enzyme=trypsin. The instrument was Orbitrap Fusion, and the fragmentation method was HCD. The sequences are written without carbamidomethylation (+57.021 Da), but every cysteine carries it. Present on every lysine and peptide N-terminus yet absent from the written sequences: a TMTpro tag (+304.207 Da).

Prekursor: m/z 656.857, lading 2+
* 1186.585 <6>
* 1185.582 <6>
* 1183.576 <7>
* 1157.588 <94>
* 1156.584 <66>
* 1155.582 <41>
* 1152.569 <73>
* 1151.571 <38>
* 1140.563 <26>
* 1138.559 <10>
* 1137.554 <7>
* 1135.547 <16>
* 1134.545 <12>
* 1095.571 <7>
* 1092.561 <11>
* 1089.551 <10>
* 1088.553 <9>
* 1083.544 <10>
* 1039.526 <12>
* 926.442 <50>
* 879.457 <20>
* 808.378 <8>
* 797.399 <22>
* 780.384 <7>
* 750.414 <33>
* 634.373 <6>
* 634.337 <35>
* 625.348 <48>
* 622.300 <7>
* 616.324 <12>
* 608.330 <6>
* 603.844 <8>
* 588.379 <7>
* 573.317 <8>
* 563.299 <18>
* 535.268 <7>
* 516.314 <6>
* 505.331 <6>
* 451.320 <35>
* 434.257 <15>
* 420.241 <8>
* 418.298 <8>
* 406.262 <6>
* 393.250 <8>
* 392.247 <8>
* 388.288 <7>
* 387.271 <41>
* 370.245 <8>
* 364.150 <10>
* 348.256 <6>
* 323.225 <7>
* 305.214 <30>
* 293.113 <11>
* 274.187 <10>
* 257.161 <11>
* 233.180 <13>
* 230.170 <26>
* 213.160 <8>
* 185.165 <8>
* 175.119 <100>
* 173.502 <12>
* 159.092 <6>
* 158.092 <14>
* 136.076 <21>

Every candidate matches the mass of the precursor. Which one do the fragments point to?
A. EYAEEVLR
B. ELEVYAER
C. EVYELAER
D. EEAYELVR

Option D.

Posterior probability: 99%
Ions assigned: imm. Y at 136.076 | y(1)-NH3 at 158.092 | y(1) at 175.119 | y(2)-NH3 at 257.161 | y(2) at 274.187 | whole tag at 305.214 | int. EAY at 364.150 | y(3)-NH3 at 370.245 | y(3) at 387.271 | a(1) at 406.262 | b(1) at 434.257 | y(4) at 516.314 | b(2) at 563.299 | b(3)-H2O at 616.324 | b(3) at 634.337 | y(6) at 750.414 | b(4) at 797.399 | y(7) at 879.457 | b(5) at 926.442 | b(6) at 1039.526